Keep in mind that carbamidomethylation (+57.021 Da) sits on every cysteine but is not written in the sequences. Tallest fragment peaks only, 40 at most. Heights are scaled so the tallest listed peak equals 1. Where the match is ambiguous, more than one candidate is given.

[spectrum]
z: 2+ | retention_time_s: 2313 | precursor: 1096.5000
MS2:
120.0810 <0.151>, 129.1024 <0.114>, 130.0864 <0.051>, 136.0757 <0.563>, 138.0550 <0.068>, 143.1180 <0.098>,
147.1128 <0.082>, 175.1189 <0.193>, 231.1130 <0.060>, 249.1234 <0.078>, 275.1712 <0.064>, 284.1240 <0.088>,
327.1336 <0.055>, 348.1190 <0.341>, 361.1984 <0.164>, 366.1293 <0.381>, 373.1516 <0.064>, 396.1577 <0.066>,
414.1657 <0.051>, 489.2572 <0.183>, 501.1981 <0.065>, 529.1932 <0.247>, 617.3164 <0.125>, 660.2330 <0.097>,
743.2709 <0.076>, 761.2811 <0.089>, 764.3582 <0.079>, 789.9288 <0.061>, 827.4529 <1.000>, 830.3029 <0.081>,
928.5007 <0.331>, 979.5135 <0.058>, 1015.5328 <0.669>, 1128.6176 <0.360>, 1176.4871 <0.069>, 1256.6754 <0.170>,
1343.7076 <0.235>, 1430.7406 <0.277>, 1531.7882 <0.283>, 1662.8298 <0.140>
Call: DSYYMTSSQLSTPLQQWR picked at isotope +1, 0.90
Mods: none
Molecular formula: C96H143N25O32S
Calculated monoisotopic mass: 2190.0052 Da
Intensity explained: 85%
Bond coverage: 14 of 17
Order taken from the database: D1-Y3, P13-L14
Matched peaks: 827.45 [y6] | 1015.53 [y8] | 136.08 [Imm-Y] | 366.13 [b3] | 1128.62 [y9] | 348.12 [b3-H2O] | 928.50 [y7] | 1531.79 [y13] | 1430.74 [y12] | 529.19 [b4] | 1343.71 [y11] | 175.12 [y1] | 489.26 [y3] | 1256.68 [y10] | 361.20 [y2] | 1662.83 [y14] | 617.32 [y4] | 660.23 [b5] | 761.28 [b6] | 830.30 [b7-H2O] | 743.27 [b6-H2O] | 1176.49 [b10] | 396.16 [internal-YMT] | 501.20 [a4] | 327.13 [internal-YY] | 414.17 [internal-SYY]

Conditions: Derived from Homo sapiens. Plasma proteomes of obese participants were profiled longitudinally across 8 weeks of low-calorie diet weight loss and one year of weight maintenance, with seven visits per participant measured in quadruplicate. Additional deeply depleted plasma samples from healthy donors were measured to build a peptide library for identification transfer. Sample conditions: material: blood plasma; clinical group: obesity; extract: undepleted plasma digest. Peptides were generated by digestion with trypsin. Precursor fragmentation: HCD.